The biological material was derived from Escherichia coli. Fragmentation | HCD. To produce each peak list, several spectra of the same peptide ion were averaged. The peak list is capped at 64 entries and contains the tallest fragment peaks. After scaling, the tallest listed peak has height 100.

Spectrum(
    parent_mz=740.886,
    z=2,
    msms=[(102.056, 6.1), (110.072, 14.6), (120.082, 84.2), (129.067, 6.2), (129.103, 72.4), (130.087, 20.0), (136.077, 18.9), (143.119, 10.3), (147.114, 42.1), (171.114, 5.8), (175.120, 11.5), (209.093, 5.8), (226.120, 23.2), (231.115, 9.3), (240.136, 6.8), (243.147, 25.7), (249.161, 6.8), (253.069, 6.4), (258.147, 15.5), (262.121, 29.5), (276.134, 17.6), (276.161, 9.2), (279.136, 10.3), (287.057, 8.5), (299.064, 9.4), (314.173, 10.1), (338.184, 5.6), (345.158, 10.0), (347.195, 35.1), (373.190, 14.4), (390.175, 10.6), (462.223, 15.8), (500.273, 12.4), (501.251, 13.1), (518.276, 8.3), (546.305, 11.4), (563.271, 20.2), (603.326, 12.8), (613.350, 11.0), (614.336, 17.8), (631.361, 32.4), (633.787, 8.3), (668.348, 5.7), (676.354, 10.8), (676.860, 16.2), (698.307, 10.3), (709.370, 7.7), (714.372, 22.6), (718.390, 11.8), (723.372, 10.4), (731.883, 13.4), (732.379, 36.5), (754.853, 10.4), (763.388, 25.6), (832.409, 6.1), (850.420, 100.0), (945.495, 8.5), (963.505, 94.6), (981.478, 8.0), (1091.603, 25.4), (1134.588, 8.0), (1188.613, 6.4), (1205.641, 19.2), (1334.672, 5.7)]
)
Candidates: {"GAFNKLSSLTDAEK": "99%"}
Modifications: none
Calculated mass: 1479.7569 Da
Explained intensity: 73%
Bonds covered: 11 of 13
Protein match: L-threonine dehydratase catabolic TdcB (tdcB, P0AGF6)
Position in protein: 61-74
Protein's organism: Escherichia coli
What each peak is:
850.420 → y8
963.505 → y9
120.082 → immonium F
129.103 → y1-H2O
147.114 → y1
732.379 → parent-NH3 2+
347.195 → y3
631.361 → b6
262.121 → int(FN)
243.147 → int(NK)
763.388 → y7
1091.603 → y10
563.271 → y5
130.087 → y1-NH3
614.336 → b6-NH3
276.134 → b3
676.860 → y12 2+
462.223 → y4
258.147 → y2-H2O
373.190 → y7-H2O 2+
731.883 → parent-H2O 2+
501.251 → b5-NH3
718.390 → b7
546.305 → y10 2+
613.350 → b6-H2O
676.354 → y6
945.495 → y9-H2O
518.276 → b5
1134.588 → b11
129.067 → b2
102.056 → immonium E
832.409 → y8-H2O
668.348 → y12-NH3 2+
1334.672 → b13